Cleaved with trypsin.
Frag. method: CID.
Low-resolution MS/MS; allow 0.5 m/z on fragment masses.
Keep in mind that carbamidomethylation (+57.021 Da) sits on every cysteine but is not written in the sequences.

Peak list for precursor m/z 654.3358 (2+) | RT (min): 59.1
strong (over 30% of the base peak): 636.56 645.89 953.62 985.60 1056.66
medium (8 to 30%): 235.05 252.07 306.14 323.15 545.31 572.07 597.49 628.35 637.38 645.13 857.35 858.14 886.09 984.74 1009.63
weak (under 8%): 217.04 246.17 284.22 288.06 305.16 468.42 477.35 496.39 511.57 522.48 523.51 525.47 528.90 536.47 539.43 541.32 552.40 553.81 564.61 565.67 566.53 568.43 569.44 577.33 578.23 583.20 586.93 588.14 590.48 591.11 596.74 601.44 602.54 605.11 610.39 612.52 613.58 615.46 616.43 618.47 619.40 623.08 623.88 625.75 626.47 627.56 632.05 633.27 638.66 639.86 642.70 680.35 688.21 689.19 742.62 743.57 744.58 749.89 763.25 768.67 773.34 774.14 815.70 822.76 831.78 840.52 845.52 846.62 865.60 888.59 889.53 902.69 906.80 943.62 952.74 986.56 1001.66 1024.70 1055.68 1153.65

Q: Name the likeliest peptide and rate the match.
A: NHAPFICAIEK(+8), 99%

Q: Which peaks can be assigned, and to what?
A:
235.05: b2-NH3
252.07: b2
284.22: y2
305.16: b3-H2O
306.14: b3-NH3
323.15: b3
468.42: y4
597.49: y10++
610.39: y5-H2O
628.35: y5
645.13: precursor-H2O++
680.35: b6
840.52: b7
888.59: y7
985.60: y8
986.56: y8 isotope
1056.66: y9
1153.65: b10

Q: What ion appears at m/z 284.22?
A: Ion y2 is the peak at m/z 284.22: the last 2 residues (EK), charge 1+.

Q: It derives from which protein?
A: Uncharacterized protein (NWMN_1654, A0A0H3K942), residues 175 to 185.

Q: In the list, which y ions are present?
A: y2, y4, y5, y7, y8, y9 and y10.

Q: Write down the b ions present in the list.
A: b2, b3, b6, b7 and b10.